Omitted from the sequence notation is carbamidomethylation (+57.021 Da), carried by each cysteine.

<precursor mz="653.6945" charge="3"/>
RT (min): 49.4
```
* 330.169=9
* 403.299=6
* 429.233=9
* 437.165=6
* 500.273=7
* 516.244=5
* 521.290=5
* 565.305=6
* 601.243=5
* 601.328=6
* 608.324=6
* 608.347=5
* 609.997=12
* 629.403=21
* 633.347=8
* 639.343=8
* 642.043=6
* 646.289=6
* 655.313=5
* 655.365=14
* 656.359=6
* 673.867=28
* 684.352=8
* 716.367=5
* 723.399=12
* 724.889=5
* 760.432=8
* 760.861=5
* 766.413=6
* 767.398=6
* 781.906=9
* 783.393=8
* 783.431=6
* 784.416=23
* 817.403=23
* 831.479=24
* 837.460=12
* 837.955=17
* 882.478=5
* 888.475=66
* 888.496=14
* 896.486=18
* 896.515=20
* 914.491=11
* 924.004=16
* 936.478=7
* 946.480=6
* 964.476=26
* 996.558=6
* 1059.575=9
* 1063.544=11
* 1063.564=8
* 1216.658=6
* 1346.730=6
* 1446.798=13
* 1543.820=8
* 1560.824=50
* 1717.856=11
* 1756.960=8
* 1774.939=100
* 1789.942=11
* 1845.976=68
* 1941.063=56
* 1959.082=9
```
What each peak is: y3 +KKK = 403.299, y5 +PE = 629.403, y6 +M = 760.432, y7 +A = 831.479, y9 +LD = 1059.575, y11 2+ +GV = 608.347, y12 +M = 1346.730, y12 2+ = 673.867, y13 2+ +V = 723.399, y14 +D = 1560.824, y15 2+ +L = 837.460, y16 +T = 1774.939, y17 +A = 1845.976, y9-H2O 2+ = 521.290, y16-H2O = 1756.960, y17-H2O 2+ = 914.491, b8-H2O = 783.393, b9-H2O = 882.478, prec = 1959.082, internal TLD = 330.169, internal TLDV = 429.233, y15 2+ 13C = 837.955
Candidate peptides:
- IATLDVMGVLDAMPEKKK, secure
Precursor mass error: +1.8 ppm | Explained intensity: 46% | Bonds covered: 12 of 17 | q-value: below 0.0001 | Organism: Chryseobacterium nematophagum | Precursor neutral mass: 1958.062 Da | Residues the ladder does not order: G8-V9, L10-D11, P14-E15

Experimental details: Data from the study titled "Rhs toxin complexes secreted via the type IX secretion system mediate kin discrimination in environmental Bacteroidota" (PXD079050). The specimen is from Chryseobacterium nematophagum. The sample: material: culture supernatant (secreted proteins); genotype: wild type; time: overnight culture; extract: TCA precipitation. The proteins underwent trypsin digestion. Which instrument? timsTOF HT.